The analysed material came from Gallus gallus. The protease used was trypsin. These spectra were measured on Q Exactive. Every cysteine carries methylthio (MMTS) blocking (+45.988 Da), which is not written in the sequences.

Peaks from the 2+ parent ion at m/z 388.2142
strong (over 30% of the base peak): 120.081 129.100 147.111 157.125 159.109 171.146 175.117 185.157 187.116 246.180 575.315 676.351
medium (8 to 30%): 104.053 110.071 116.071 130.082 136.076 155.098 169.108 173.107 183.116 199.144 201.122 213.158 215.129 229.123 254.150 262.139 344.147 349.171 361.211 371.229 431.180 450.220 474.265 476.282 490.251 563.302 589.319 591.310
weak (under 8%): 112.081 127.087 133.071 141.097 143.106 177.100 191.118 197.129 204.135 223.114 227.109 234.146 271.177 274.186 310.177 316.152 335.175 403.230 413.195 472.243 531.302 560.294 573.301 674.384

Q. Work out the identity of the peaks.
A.
147.11	y1
676.35	y6
246.18	y2
589.32	y5
490.25	y4
361.21	y3
472.24	y4-18

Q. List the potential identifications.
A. VSVEDVK
Match probability: 0.99
Competing matches: none

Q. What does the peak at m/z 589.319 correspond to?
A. The signal at m/z 589.319 is annotated y5: the last 5 residues (VEDVK), charge 1+.

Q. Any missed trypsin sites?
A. No, none.

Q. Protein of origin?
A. Complement C3 (A0A8V0X8L8), residues 1552 to 1558 (not unique: other genes encoding it, 5).

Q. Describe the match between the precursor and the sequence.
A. Expected m/z 388.2134; deviation +1.9 ppm.